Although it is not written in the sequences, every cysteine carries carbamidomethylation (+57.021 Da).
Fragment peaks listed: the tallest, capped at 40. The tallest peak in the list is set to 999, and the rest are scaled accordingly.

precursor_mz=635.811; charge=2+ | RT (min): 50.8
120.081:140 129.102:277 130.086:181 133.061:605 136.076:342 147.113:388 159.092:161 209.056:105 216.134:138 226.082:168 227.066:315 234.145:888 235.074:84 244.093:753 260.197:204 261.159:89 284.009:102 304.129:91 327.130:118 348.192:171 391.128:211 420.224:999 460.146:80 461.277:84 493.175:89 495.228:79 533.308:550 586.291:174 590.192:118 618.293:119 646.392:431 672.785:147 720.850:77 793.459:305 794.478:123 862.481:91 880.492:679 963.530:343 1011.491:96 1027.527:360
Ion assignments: Imm-F (120.081), y1-18 (129.102), y1-17 (130.086), y1 (147.113), Imm-W (159.092), y2-18 (216.134), b2-18 (226.082), b2-17 (227.066), y2 (234.145), internal M[Oxidation]S (235.074), b2 (244.093), internal FL (261.159), b3-64 (327.130), internal SFL (348.192), b3 (391.128), y3 (420.224), b4-18 (460.146), internal SFLL (461.277), internal M[Oxidation]SFL (495.228), y4 (533.308), y5 (646.392), y6 (793.459), y7-18 (862.481), y7 (880.492), y8-64 (963.530), y8 (1027.527)
Call: DQM[Oxidation]SFLLWSK
Posterior probability: 0.99
Formula: C58H87N13O17S | Monoisotopic mass: 1269.6064 Da | Intensity explained: 77% | Bond coverage: 8 of 9 | From protein: WD repeat-containing protein 19 (WDR19, Q8NEZ3) | Location: 98-107 | Taxon: Homo sapiens | Order not fixed by the main ion series: D1-Q2

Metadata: Organism(s): Homo sapiens. The sample was digested using trypsin. The data were collected using HCD fragmentation.